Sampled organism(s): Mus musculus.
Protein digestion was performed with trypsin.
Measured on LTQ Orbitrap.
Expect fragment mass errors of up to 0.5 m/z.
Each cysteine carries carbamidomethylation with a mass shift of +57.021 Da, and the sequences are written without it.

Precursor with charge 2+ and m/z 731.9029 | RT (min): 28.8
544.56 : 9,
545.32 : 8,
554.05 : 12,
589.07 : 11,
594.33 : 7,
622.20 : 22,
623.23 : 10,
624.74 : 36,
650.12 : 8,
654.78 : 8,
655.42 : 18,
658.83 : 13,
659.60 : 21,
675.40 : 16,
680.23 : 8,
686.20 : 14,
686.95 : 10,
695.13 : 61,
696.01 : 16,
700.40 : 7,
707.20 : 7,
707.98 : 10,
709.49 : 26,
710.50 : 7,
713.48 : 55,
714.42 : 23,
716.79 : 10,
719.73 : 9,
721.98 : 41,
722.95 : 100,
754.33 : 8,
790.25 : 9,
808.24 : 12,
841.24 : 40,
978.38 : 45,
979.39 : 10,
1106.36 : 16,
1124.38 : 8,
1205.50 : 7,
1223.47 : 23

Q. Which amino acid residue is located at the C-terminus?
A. K, lysine.

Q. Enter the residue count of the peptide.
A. The peptide has 15 residues.

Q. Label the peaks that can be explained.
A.
m/z 554.05: y6
m/z 754.33: y8 +VT
m/z 841.24: y9 +S
m/z 978.38: y10 +H
m/z 589.07: y12(2+) +AQ
m/z 624.74: y13(2+) +A
m/z 675.40: y14(2+) +T
m/z 622.20: b6
m/z 808.24: b8 +SV
m/z 1124.38: b12
m/z 1223.47: b13 +V
m/z 790.25: b8-H2O
m/z 1205.50: b13-H2O
m/z 594.33: a6
m/z 1106.36: y11 or b12-H2O
m/z 722.95: p-H2O(2+)
m/z 623.23: b6+i
m/z 979.39: y10+i

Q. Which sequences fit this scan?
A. ITAAQHSVTGSAVSK[Label:13C(6)] [0.99]

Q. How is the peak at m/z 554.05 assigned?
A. m/z 554.05 is due to y6, that is, the last 6 residues (GSAVSK), charge 1+.